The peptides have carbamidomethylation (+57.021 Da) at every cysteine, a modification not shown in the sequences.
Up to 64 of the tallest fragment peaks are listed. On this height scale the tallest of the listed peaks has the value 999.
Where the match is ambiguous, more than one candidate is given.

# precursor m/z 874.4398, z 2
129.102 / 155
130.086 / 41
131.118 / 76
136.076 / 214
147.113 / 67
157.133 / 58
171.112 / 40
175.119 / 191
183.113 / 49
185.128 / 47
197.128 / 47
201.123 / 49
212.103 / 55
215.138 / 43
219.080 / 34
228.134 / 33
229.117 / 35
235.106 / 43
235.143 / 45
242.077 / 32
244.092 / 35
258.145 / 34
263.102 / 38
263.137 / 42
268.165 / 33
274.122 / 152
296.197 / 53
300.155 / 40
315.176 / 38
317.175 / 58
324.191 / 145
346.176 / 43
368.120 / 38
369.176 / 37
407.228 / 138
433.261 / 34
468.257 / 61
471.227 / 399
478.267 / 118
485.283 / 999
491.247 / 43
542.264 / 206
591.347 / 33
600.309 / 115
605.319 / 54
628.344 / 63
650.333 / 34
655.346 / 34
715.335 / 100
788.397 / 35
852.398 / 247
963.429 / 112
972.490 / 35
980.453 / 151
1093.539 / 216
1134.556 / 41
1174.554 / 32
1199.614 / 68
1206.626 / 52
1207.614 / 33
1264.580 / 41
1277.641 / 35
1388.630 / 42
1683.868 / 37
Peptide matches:
* [Gln->pyro-Glu]-QLVM[Oxidation]ALLQHDDPNVR, 99%
Mods: cyclisation to pyroglutamate on the N-terminus and oxidation on M4
Calculated mass: 1746.8723 Da
Mass error: -4.1 ppm
Cleavages seen: 10 of 14
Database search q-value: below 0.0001
From protein: V-type proton ATPase subunit H (A0A5K4F3X0)
Precursor neutral mass: 1746.865 Da
Order not shown by the fragments: Q1-V3, P12-V14
Labelled peaks: 175.119 -> y1, 485.283 -> y4, 600.309 -> y5, 715.335 -> y6, 852.398 -> y7, 980.453 -> y8, 1093.539 -> y9, 1206.626 -> y10, 324.191 -> b3, 471.227 -> b4, 542.264 -> b5, 655.346 -> b6, 468.257 -> y4-NH3, 963.429 -> y8-NH3, 407.228 -> b4-CH4SO, 478.267 -> b5-CH4SO, 591.347 -> b6-CH4SO, 197.128 -> a2, 296.197 -> a3, 157.133 -> internal AL-CO, 185.128 -> internal AL, 212.103 -> internal PN, 219.080 -> internal M[Oxidation]A, 368.120 -> internal HDD

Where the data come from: organism=Schistosoma mansoni. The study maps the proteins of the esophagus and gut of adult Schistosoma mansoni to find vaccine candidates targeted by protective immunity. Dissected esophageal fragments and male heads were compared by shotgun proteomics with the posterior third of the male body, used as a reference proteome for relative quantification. The sample: material: male head; time: adult, 45 days after mouse infection; sex: male. Digestion enzyme: trypsin.